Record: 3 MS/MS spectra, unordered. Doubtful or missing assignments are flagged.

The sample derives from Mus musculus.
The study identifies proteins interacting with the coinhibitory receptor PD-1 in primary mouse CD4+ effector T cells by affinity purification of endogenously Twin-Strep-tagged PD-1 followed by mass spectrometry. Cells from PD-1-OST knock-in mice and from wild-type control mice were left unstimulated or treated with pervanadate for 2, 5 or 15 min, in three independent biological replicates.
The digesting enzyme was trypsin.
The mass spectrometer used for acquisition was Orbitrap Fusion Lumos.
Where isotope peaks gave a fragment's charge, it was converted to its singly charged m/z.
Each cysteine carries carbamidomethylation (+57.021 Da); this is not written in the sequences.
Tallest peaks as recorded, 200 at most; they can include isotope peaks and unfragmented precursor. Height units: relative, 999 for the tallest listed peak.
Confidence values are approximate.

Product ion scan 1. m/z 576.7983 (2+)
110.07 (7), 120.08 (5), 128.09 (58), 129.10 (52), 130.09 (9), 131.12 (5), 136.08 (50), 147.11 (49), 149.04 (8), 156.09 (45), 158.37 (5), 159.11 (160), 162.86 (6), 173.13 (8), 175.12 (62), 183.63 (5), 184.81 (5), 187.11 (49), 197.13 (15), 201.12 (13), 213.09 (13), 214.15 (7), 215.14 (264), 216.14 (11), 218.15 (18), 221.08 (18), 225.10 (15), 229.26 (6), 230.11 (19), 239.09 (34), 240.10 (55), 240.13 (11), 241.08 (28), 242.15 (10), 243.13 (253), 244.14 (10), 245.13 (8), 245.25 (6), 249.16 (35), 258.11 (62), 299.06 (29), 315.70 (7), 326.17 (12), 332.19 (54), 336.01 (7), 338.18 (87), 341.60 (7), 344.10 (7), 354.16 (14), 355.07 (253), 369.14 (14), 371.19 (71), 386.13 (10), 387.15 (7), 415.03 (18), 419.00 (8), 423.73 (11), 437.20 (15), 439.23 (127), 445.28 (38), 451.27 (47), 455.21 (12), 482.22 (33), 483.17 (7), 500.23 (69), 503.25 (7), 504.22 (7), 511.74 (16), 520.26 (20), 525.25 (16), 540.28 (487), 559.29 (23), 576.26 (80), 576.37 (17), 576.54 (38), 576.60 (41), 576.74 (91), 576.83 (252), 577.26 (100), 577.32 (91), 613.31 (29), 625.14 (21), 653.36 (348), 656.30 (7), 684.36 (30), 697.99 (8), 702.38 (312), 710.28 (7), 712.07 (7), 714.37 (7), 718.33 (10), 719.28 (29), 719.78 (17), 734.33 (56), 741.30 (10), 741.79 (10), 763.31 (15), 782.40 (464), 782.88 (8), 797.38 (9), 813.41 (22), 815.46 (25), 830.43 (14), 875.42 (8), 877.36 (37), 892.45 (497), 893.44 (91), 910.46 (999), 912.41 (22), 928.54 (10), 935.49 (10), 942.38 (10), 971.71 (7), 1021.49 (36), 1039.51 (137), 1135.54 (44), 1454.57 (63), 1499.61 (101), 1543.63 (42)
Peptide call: LEQEITTYR (75%)
Peak annotations: 136.08 (Imm-Y), 175.12 (y1), 215.14 (a2), 216.14 (a2 13C), 230.11 (int(EQ-CO)), 240.10 (int(EQ-H2O)), 243.13 (b2), 244.14 (b2 13C), 258.11 (int(EQ)), 338.18 (y2), 354.16 (b3-NH3), 369.14 (int(EQE-H2O)), 371.19 (b3), 387.15 (int(EQE)), 439.23 (y3), 482.22 (b4-H2O), 500.23 (b4), 511.74 (y8-NH3++), 520.26 (y8++), 540.28 (y4), 613.31 (b5), 653.36 (y5), 714.37 (b6), 782.40 (y6), 892.45 (y7-H2O), 893.44 (y7-NH3), 910.46 (y7), 1021.49 (y8-H2O), 1039.51 (y8)

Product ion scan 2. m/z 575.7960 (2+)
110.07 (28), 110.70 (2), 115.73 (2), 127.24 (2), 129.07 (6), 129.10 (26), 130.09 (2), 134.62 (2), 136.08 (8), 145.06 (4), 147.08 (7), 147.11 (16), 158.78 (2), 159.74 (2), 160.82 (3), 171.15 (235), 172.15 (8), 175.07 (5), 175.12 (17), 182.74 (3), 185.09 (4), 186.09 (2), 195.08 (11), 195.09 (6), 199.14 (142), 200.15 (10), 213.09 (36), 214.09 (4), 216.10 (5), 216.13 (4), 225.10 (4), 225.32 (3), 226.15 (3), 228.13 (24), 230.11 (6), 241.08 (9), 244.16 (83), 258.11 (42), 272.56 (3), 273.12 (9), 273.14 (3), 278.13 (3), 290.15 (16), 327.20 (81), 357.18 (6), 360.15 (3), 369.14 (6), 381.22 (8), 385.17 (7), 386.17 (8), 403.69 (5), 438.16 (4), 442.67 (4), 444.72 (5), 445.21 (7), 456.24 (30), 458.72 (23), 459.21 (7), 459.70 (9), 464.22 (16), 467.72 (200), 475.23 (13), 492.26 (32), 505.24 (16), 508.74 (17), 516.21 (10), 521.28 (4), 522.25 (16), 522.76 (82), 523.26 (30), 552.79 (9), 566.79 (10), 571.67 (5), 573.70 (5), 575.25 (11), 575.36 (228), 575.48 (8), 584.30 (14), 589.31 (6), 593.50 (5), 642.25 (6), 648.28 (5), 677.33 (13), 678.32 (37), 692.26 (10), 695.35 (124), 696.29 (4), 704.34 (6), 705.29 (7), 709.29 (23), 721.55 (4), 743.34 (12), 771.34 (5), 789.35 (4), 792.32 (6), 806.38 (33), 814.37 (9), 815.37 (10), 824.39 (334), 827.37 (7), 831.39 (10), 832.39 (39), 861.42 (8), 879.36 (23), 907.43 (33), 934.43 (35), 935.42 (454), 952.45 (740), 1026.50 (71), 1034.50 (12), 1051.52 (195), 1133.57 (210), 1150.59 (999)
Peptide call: VVQEQGT[+27.9949]HPK (85%)
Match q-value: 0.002; Residues the ladder does not order: G6-T7
Peak annotations: 110.07 (Imm-H), 129.10 (y1-H2O), 130.09 (y1-NH3), 147.11 (y1), 171.15 (a2), 172.15 (a2 13C), 186.09 (int(QG)), 199.14 (b2), 200.15 (b2 13C), 226.15 (y2-H2O), 228.13 (int(VQ)), 230.11 (int(QE-CO)), 244.16 (y2), 258.11 (int(QE)), 327.20 (b3), 357.18 (int(VQE)), 381.22 (y3), 386.17 (int(QEQ)), 403.69 (y7-H2O++), 445.21 (b8-H2O++), 456.24 (b4), 467.72 (y8-H2O++), 492.26 (y4-H2O), 566.79 (precursor-H2O++), 584.30 (b5), 677.33 (y6-H2O), 678.32 (y6-NH3), 695.35 (y6), 806.38 (y7-H2O), 824.39 (y7), 907.43 (b8), 934.43 (y8-H2O), 935.42 (y8-NH3), 952.45 (y8), 1034.50 (y9-NH3), 1051.52 (y9), 1150.59 (precursor)

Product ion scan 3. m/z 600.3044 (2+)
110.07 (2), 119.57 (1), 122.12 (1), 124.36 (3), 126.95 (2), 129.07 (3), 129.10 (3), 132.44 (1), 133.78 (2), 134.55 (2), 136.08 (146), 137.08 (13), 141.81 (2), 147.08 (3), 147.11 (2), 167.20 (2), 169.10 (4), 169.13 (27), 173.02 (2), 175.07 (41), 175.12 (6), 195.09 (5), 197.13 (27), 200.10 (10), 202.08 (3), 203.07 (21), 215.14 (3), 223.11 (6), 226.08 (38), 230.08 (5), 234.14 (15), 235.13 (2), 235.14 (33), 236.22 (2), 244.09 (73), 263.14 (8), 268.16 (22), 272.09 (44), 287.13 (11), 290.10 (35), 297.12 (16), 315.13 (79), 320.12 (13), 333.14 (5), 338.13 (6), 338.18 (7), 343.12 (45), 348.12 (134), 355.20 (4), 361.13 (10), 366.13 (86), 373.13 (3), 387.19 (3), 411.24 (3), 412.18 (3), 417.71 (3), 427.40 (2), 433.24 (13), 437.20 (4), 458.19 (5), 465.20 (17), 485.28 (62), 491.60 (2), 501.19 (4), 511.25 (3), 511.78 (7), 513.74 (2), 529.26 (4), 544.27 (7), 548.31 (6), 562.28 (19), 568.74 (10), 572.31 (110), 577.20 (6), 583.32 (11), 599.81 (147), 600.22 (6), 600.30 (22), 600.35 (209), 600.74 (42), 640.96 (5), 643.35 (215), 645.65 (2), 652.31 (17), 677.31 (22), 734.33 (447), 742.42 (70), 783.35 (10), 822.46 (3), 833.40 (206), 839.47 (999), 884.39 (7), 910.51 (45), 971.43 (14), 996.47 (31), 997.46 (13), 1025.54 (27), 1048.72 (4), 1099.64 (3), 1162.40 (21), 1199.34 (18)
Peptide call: SSS[+27.9949]APVASPNVR (85%)
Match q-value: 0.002; Residues the ladder does not order: P9-V11
Peak annotations: 147.08 (a2), 169.10 (int(AP)), 169.13 (int(PV-CO)), 175.07 (b2), 175.12 (y1), 197.13 (int(PV)), 203.07 (int(SS[+27.9949])), 268.16 (int(APV)), 272.09 (b3-H2O), 290.10 (b3), 333.14 (a4), 343.12 (b4-H2O), 355.20 (int(PVAS)), 361.13 (b4), 411.24 (y8-H2O++), 458.19 (b5), 485.28 (y4), 572.31 (y5), 600.30 (precursor++), 643.35 (y6), 742.42 (y7), 839.47 (y8), 910.51 (y9), 1025.54 (y10)